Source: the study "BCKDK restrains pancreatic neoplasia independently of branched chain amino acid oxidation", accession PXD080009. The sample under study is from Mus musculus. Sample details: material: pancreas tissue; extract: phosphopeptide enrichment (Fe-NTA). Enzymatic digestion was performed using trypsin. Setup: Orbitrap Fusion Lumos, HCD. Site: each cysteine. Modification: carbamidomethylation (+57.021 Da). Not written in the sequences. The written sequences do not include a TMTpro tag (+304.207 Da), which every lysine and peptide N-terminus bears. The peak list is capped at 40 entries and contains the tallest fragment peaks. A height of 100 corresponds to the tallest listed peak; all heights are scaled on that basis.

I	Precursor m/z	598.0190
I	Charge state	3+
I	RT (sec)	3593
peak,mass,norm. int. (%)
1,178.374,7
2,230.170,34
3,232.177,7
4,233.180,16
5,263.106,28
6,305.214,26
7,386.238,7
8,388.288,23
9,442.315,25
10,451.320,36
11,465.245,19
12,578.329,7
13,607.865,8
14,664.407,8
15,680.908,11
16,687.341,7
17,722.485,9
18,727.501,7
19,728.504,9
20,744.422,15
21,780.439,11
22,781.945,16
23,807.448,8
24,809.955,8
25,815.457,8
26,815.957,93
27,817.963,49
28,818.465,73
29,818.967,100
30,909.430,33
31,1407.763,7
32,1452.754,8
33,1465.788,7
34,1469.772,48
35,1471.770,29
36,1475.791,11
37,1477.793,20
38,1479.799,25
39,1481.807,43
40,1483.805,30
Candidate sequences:
  WSSDEKK [very likely, 90%]
Modified residues: only the fixed ones
Formula: C62[13C]21H133N13[15N]6O23
Calculated monoisotopic mass: 1791.0348 Da
Precursor mass error: +0.2 ppm
Share of listed intensity explained: 14%
Cleavages seen: 3 of 6
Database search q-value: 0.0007
From protein: Transcriptional repressor protein YY1 (Yy1, Q00899)
Position in protein: 224-230
Measured neutral mass: 1791.035 Da
Stretches of unproven order: W1-S2, S3-E5
Ion assignments: {"451.320": "y1+", "909.430": "b5+", "305.214": "whole tag", "442.315": "y2++", "607.865": "y5++", "578.329": "b2+"}